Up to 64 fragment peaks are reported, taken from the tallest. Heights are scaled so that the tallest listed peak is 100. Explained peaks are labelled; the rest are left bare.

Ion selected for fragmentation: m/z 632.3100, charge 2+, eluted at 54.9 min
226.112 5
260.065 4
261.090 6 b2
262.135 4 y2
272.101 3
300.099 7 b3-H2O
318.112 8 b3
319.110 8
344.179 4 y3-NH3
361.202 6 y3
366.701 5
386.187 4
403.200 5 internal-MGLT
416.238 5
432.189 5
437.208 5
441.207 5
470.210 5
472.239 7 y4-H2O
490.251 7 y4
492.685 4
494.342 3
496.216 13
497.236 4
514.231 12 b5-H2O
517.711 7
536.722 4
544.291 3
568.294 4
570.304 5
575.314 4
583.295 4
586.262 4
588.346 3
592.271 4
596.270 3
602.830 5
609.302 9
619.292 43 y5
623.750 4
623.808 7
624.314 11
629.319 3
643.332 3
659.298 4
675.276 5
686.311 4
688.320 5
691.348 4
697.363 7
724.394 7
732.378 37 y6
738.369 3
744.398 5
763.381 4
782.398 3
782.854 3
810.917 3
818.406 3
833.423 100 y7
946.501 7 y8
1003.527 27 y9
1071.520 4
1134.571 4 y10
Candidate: EMGLTIEEVDK
Probability correct: 0.99
Formula: C53H90N12O21S
Theoretical neutral mass: 1262.6064 Da
Intensity explained: 55%
Bonds covered: 9 of 10
Stretches of unproven order: D10-K11

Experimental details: The sample was prepared from Flavobacterium johnsoniae. The sample: medium: CYE medium. Proteolysis was carried out with trypsin. For these measurements the instrument was timsTOF Pro.